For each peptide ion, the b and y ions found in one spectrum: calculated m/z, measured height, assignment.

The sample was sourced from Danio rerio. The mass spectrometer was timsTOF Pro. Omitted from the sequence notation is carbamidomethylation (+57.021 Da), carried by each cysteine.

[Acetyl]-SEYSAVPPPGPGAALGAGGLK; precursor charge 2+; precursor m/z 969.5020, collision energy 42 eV
259.092 ... 58 (b2)
374.240 ... 60 (y4)
422.156 ... 100 (b3)
502.298 ... 65 (y6)
509.188 ... 98 (b4)
580.225 ... 42 (b5)
615.382 ... 21 (y7)
679.293 ... 77 (b6)
686.420 ... 46 (y8)
1065.605 ... 42 (y13)
1162.658 ... 25 (y14)
1259.711 ... 90 (y15)

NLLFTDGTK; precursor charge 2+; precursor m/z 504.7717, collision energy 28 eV
228.134 ... 21 (b2)
248.160 ... 10 (y2)
305.182 ... 49 (y3)
341.218 ... 16 (b3)
420.209 ... 15 (y4)
521.257 ... 61 (y5)
668.325 ... 100 (y6)
781.409 ... 64 (y7)
894.493 ... 4 (y8)

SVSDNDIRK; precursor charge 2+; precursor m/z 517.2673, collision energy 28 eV
416.298 ... 27 (y3)
531.325 ... 16 (y4)
618.237 ... 36 (b6)
645.368 ... 26 (y5)
760.395 ... 43 (y6)
847.427 ... 100 (y7)
946.495 ... 29 (y8)

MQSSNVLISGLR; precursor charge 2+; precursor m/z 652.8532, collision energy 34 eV
260.106 ... 100 (b2)
288.203 ... 50 (y2)
345.224 ... 25 (y3)
347.138 ... 36 (b3)
432.257 ... 92 (y4)
434.170 ... 24 (b4)
545.341 ... 79 (y5)
548.213 ... 32 (b5)
647.282 ... 35 (b6)
658.425 ... 38 (y6)
757.493 ... 6 (y7)
760.366 ... 8 (b7)
871.536 ... 16 (y8)
873.450 ... 6 (b8)
958.568 ... 18 (y9)
1017.503 ... 17 (b10)
1045.600 ... 26 (y10)
1173.659 ... 31 (y11)

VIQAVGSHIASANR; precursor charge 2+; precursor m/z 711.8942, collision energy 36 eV
213.160 ... 19 (b2)
289.162 ... 12 (y2)
341.218 ... 100 (b3)
360.199 ... 13 (y3)
412.255 ... 70 (b4)
447.231 ... 22 (y4)
511.324 ... 11 (b5)
518.268 ... 36 (y5)
568.345 ... 26 (b6)
631.352 ... 29 (y6)
655.377 ... 9 (b7)
768.411 ... 30 (y7)
792.436 ... 11 (b8)
855.443 ... 37 (y8)
905.520 ... 14 (b9)
912.465 ... 96 (y9)
976.557 ... 10 (b10)
1011.533 ... 49 (y10)
1082.570 ... 5 (y11)
1210.629 ... 25 (y12)

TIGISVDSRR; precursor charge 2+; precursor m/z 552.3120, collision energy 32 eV
215.139 ... 10 (b2)
272.160 ... 84 (b3)
331.220 ... 78 (y2)
385.245 ... 37 (b4)
418.252 ... 100 (y3)
472.277 ... 21 (b5)
533.279 ... 39 (y4)
632.347 ... 54 (y5)
686.372 ... 9 (b7)
719.379 ... 65 (y6)
832.464 ... 12 (y7)
889.485 ... 29 (y8)
929.505 ... 9 (b9)
1002.569 ... 37 (y9)

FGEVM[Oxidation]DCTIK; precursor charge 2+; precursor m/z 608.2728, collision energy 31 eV
205.097 ... 40 (b2)
334.140 ... 100 (b3)
361.245 ... 26 (y3)
433.208 ... 30 (b4)
521.275 ... 49 (y4)
580.244 ... 7 (b5)
636.302 ... 34 (y5)
695.271 ... 8 (b6)
783.338 ... 40 (y6)
882.406 ... 34 (y7)
1011.449 ... 21 (y8)
1068.470 ... 18 (y9)
1069.433 ... 6 (b9)

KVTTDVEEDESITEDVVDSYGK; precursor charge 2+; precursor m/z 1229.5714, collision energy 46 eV
367.198 ... 42 (y3)
454.230 ... 100 (y4)
545.293 ... 14 (b5)
569.257 ... 43 (y5)
644.361 ... 32 (b6)
668.325 ... 27 (y6)
767.393 ... 11 (y7)
773.404 ... 14 (b7)
882.420 ... 58 (y8)
902.447 ... 14 (b8)
1017.474 ... 11 (b9)
1146.516 ... 35 (b10)
1233.548 ... 11 (b11)
1312.627 ... 27 (y12)
1346.632 ... 73 (b12)
1556.696 ... 57 (y14)